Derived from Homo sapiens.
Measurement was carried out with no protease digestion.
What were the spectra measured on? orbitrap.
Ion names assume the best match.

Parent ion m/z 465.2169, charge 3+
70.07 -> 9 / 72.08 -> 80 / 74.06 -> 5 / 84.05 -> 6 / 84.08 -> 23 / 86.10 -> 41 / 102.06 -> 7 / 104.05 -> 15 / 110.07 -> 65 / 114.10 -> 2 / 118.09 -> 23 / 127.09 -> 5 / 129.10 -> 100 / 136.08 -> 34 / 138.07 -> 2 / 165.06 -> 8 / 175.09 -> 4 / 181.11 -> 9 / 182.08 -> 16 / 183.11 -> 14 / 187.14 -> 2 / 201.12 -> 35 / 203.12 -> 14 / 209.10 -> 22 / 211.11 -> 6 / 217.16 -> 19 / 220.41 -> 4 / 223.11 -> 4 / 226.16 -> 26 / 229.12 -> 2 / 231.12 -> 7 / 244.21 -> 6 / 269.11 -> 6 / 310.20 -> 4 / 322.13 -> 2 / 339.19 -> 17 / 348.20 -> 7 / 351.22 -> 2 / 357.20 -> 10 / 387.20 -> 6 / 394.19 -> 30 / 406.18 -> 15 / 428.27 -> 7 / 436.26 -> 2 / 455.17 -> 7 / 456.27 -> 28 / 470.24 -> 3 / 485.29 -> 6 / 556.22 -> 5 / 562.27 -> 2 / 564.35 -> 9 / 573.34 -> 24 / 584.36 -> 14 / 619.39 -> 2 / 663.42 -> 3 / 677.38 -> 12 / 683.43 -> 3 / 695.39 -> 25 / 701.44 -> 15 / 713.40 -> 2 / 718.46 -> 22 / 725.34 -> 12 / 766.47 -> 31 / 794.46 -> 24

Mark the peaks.
mz,ion
74.06,immonium T
86.10,immonium L/I
104.05,immonium M
110.07,immonium H
136.08,immonium Y
181.11,a2
182.08,y1
209.10,b2
269.11,y2
322.13,b3-H2O
455.17,b4
470.24,y7(2+)
556.22,b5
562.27,y4
725.34,y5

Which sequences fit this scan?
HAMDTLYRHSY - 99%

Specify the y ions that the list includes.
y1, y2, y4, y5 and y7.

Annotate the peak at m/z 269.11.
That peak, m/z 269.11, is y2: the last 2 residues (SY), charge 1+.

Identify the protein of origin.
Metastasis-associated protein MTA3 (MTA3, Q9BTC8), residues 236 to 246.